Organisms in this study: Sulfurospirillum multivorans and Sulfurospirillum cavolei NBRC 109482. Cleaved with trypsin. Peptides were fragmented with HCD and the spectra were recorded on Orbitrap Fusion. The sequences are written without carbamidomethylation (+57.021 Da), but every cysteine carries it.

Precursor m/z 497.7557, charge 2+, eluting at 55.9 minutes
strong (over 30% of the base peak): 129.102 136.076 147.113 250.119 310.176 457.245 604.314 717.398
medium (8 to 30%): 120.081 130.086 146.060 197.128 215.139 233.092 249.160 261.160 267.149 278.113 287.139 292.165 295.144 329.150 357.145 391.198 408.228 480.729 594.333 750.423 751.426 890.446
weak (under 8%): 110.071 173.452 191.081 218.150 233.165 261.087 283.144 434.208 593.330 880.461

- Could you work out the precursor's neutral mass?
  First m/z − 1.00728, then × 2: 993.497 Da.

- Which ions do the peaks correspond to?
  147.113 = y_1 +K, 310.176 = y_2 +Y, 457.245 = y_3 +F, 604.314 = y_4 +F, 717.398 = y_5 +I, 880.461 = y_6 +Y, 278.113 = b_2 +NY, 391.198 = b_3 +I, 129.102 = y_1-H2O, 130.086 = y_1-NH3, 292.165 = y_2-H2O, 261.087 = b_2-NH3, 250.119 = a_2, 233.165 = IF-CO internal, 261.160 = IF internal, 267.149 = FF-CO internal, 295.144 = FF internal, 408.228 = IFF internal, 120.081 = imm F, 136.076 = imm Y

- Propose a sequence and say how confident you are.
  NYIFFYK
How sure: 99%
Other possibilities: none in contention

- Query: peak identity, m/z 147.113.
  mz=147.113; ion=y_1; description=the last residue (K), charge 1+